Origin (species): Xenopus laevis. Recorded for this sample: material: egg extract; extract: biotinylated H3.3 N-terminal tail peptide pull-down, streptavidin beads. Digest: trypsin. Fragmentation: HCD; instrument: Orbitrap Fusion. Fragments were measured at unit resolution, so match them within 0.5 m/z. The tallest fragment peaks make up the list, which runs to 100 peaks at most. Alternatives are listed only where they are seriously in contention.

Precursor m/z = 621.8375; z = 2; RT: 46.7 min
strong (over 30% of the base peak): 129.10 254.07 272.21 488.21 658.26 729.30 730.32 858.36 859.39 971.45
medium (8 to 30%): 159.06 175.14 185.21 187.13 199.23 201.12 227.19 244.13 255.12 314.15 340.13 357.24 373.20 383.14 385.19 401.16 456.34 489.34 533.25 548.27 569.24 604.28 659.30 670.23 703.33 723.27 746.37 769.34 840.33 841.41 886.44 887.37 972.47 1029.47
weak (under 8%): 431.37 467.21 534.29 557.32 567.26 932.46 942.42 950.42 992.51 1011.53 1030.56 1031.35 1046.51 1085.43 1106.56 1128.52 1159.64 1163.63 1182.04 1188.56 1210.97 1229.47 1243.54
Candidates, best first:
1. ASLLEAGISEPR [99%]
PTMs: none
Molecular formula: C53H91N15O19
Calculated monoisotopic mass: 1241.6616 Da
Precursor mass error: -0.9 ppm
Share of listed intensity explained: 64%
Precursor neutral mass: 1241.660 Da
Order not fixed by the main ion series: A1-S2, G7-I8
Labelled peaks:
858.36  y8
729.30  y7
658.26  y6
272.21  y2
254.07  b3-H2O or y2-H2O
859.39  y8 13C
971.45  y9
730.32  y7 13C
488.21  y4
659.30  y6 13C
972.47  y9 13C
175.14  y1
244.13  a3
840.33  y8-H2O
357.24  a4
385.19  b4
159.06  b2
383.14  y3-H2O
401.16  y3
841.41  y8-H2O 13C
557.32  a6
567.26  b6-H2O